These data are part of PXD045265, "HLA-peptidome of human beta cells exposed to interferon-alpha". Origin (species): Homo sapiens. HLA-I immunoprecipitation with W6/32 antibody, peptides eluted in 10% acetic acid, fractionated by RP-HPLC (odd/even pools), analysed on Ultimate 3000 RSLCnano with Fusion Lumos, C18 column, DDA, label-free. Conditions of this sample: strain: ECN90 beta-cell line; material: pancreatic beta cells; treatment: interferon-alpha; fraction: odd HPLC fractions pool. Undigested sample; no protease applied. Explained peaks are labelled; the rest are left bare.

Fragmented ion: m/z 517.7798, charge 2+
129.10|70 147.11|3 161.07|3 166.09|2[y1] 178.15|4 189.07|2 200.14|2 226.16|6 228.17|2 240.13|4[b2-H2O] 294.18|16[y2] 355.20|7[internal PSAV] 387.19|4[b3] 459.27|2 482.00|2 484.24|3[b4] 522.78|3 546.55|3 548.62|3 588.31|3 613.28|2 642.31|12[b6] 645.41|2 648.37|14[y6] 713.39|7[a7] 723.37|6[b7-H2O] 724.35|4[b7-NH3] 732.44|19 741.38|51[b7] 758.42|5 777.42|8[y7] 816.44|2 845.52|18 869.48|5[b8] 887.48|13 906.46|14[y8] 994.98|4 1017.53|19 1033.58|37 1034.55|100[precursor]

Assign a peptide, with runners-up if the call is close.
  KEEPSAVKF - 0.99